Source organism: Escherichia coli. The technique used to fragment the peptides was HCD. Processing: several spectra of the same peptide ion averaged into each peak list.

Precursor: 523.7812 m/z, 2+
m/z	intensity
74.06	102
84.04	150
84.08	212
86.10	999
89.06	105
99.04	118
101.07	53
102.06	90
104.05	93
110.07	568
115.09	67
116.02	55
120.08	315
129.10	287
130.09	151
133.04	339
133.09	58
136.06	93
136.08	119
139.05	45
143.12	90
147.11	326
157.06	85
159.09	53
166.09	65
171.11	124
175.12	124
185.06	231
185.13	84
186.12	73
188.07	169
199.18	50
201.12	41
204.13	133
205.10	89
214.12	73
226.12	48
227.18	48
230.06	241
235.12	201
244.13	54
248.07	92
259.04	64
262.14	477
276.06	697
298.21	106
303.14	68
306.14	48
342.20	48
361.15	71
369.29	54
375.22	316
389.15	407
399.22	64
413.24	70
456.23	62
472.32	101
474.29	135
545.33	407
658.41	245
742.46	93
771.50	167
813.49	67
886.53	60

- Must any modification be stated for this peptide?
  Yes. Reportable: carbamidomethylation on C1.

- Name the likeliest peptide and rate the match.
  C[Carbamidomethyl]DLIAVIDK [confident, 99%]

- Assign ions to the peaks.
  y1 at 147.11, y2 at 262.14, y3 at 375.22, y4 at 474.29, y5 at 545.33, y6 at 658.41, y7 at 771.50, y8 at 886.53, b2 at 276.06, b3 at 389.15, y1-H2O at 129.10, y1-NH3 at 130.09, y2-H2O at 244.13, a1 at 133.04, a2 at 248.07, a3 at 361.15, internal-AV-CO at 143.12, internal-AV at 171.11, internal-IA at 185.13, internal-LI-CO at 199.18, internal-LI at 227.18, internal-LIA at 298.21, internal-DLI at 342.20, internal-AVID at 399.22, internal-DLIA at 413.24, K-NH3 immonium at 84.08, L/I immonium at 86.10

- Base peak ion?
  The ion observed at m/z 86.10 is L/I immonium. It represents the immonium ion of leucine or isoleucine.